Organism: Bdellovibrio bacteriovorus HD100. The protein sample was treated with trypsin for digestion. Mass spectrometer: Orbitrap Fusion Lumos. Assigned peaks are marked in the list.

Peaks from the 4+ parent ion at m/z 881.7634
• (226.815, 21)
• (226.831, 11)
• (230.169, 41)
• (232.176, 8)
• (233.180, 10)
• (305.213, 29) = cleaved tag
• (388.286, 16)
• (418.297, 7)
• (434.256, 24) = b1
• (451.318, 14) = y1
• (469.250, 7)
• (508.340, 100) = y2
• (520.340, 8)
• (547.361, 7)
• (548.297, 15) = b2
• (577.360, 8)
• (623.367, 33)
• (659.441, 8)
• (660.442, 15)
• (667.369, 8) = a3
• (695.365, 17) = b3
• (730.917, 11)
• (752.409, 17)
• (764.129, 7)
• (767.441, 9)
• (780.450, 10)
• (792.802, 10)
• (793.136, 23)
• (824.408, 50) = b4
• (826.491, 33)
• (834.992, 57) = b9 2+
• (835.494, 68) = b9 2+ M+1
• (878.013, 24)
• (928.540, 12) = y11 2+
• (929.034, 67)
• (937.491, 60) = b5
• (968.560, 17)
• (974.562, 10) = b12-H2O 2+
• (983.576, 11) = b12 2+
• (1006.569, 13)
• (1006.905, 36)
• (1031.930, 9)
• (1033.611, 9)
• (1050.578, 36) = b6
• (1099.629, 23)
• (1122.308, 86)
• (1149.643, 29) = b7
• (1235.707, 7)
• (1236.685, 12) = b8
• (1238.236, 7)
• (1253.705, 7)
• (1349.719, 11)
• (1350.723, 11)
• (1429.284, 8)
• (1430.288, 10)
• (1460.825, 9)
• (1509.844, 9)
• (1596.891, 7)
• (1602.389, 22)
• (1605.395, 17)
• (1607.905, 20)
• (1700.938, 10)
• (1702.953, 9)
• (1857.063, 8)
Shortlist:
* [TMTpro]-ENFELLVSK[TMTpro]PTVVFK[TMTpro]EENGK[TMTpro], 90%
Modified residues: a TMTpro tag on the N-terminus, a TMTpro tag on K9, a TMTpro tag on K15 and a TMTpro tag on K20
Elemental formula: C137[13C]28H267N29[15N]8O45
Monoisotopic mass: 3523.0444 Da
Matched intensity: 42%
Backbone bonds with an ion: 12 of 19
Organism: Bdellovibrio bacteriovorus